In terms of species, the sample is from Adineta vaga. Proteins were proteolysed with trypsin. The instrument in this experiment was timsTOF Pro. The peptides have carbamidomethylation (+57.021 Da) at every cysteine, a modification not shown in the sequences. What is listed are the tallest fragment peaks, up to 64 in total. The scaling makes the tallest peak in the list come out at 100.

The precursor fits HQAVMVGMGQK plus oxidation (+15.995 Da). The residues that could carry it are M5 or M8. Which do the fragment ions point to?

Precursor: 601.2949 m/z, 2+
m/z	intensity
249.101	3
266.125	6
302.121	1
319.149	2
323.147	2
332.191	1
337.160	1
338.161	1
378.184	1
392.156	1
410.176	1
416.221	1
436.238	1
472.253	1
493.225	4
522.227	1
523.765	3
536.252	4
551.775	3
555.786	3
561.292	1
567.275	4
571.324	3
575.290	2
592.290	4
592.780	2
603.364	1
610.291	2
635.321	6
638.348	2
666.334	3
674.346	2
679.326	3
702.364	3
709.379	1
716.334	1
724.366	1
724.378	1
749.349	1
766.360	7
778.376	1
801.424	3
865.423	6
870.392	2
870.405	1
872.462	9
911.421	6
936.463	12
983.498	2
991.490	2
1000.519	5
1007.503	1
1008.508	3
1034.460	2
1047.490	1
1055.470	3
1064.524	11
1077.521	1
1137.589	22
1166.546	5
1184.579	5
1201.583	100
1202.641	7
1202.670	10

Putting the modification on M8 matches y5 at 536.252, b5 at 567.275 and y6 at 635.321; putting it on M5 does not. HQAVMVGM(ox)GQK, modified at M8.

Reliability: firm, 99%
Identified fragments: 332.191 = y3, 536.252 = y5, 635.321 = y6, 766.360 = y7, 865.423 = y8, 936.463 = y9, 1064.524 = y10, 266.125 = b2, 337.160 = b3, 436.238 = b4, 567.275 = b5, 666.334 = b6, 870.392 = b8, 1055.470 = b10, 472.253 = y5-CH4SO, 702.364 = y7-CH4SO, 801.424 = y8-CH4SO, 872.462 = y9-CH4SO, 1000.519 = y10-CH4SO, 1047.490 = y10-NH3, 249.101 = b2-NH3, 319.149 = b3-H2O, 638.348 = a6, 592.290 = p-H2O 2+, 592.780 = p-NH3 2+, 1201.583 = p